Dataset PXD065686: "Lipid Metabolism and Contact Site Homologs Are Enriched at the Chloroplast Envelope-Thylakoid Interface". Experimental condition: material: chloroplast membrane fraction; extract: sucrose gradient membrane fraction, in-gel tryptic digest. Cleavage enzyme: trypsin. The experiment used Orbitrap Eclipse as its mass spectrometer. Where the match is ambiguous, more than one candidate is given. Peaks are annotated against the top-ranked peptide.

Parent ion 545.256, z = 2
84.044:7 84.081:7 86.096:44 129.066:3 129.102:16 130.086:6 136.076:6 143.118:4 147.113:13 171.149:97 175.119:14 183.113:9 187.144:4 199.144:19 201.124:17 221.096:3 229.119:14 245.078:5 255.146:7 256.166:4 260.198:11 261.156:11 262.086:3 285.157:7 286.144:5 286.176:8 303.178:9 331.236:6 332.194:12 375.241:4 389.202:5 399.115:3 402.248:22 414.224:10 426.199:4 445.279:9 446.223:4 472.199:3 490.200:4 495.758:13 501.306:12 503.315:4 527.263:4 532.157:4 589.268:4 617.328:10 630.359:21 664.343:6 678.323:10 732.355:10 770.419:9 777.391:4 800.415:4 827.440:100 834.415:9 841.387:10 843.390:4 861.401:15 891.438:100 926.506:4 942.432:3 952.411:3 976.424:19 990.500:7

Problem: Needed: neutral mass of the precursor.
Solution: Neutral mass: 1088.497 Da; formula: (m/z − 1.00728) × 2.

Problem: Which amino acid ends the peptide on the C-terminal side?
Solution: Lysine, i.e. K.

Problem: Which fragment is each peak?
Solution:
m/z 147.113: y1
m/z 261.156: y2
m/z 332.194: y3
m/z 445.279: y4
m/z 617.328: y6
m/z 732.355: y7
m/z 861.401: y8
m/z 976.424: y9
m/z 229.119: b2
m/z 129.102: y1-H2O
m/z 130.086: y1-NH3
m/z 843.390: y8-H2O
m/z 201.124: a2
m/z 84.044: imm(E-H2O)
m/z 84.081: imm(K-NH3)
m/z 86.096: imm(L/I)

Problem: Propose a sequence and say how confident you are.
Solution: IDEDGDIANK
Probability: 0.99
Likely also present: VVGGM(+15.99)EVVQR (2+, m/z 545.29): y1 175.119, b2 199.144, b3 256.166, y2 303.178, y3 402.248, b6 589.268, y5 630.359, y6 777.391, y7 834.415, y8 891.438